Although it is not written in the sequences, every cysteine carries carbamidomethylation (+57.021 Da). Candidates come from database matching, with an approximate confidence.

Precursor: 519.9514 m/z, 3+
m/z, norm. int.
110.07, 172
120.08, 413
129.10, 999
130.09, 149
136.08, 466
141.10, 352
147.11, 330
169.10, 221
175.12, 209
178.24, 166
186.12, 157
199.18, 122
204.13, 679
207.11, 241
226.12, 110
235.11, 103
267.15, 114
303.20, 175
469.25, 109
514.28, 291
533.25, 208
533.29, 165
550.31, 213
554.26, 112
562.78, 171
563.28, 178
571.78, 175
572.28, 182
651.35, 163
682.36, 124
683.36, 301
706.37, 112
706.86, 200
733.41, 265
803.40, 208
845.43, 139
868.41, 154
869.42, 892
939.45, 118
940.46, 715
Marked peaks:
- 110.07: immonium H
- 120.08: b2-H2O++
- 129.10: y1-H2O
- 130.09: y1-NH3
- 147.11: y1
- 186.12: y2-H2O
- 204.13: y2
- 267.15: b5-NH3++
- 303.20: y3
- 514.28: precursor-NH3+++
- 533.29: b5-NH3
- 550.31: b5
- 562.78: b10-H2O++
- 563.28: b10-NH3++
- 571.78: b10++
- 572.28: b10++ 13C
- 651.35: y12++
- 706.37: b13++
- 706.86: y13-NH3++
- 733.41: y7
Leading candidate: KQGVHFQTDTIVGK
Est. probability: 99%
Bonds covered: 7 of 13
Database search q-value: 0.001
Measured neutral mass: 1556.832 Da
Order taken from the database: K1-Q2, G3-H5, F6-Q7, T8-T10

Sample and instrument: In terms of species, the sample is from Prevotella intermedia ATCC 25611 = DSM 20706. The sample: strain: ATCC 25611; medium: brain-heart infusion and tryptic soy broth with hemin, vitamin K and cysteine; time: 24 h growth. Cleavage enzyme: trypsin. Spectrometer: Orbitrap Fusion Lumos.